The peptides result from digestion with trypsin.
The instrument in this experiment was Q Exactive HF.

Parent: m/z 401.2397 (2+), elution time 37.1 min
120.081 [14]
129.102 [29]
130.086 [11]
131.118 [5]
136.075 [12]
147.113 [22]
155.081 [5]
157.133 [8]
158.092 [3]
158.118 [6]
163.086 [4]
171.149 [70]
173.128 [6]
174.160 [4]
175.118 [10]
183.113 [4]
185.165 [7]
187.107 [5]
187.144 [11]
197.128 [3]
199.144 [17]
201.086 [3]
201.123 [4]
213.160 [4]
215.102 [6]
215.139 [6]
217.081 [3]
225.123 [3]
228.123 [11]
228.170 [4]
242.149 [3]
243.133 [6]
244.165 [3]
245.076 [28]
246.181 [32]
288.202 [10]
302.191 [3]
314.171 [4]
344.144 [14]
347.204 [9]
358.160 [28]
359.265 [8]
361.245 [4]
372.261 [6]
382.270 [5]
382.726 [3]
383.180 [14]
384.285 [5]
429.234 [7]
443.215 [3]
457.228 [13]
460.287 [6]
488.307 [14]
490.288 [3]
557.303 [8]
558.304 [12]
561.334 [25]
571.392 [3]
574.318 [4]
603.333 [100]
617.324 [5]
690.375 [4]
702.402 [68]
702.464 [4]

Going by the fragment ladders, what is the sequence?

Neutral mass 800.465 Da (precursor m/z 401.2397, 2+).

In the y series, reading runs from the C-terminus and begins at water plus a proton (19.018):
y1 147.113: +128.095 = K
y2 246.181: +99.068 = V
y3 359.265: +113.084 = L/I
y4 488.307: +129.042 = E
y5 603.333: +115.026 = D
y6 702.402: +99.069 = V
Difference between MH+ and the last y ion: 99.07 = V

b series, read from the N-terminus, starting from a proton (1.007):
b2 199.144: +198.137 = possibly V + V
b3 314.171: +115.027 = D
b4 443.215: +129.044 = E
The gap from the last b ion to the whole peptide (MH+, less water) is 340.25, which corresponds to an unread stretch

The spectrum is assigned to VVDEIVK, calculated mass 800.464 Da. Telling L from I takes more than these masses.

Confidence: 0.99
Interpreted peaks:
129.102 y1-H2O
130.086 y1-NH3
147.113 y1
171.149 a2
185.165 internal IV-CO
187.107 internal VD-CO
199.144 b2
213.160 internal IV
215.102 internal VD
215.139 internal EI-CO
217.081 internal DE-CO
225.123 internal EI-H2O
228.170 y2-H2O
243.133 internal EI
245.076 internal DE
246.181 y2
314.171 b3
344.144 internal VDE
358.160 internal DEI
359.265 y3
443.215 b4
457.228 internal VDEI
488.307 y4
603.333 y5
702.402 y6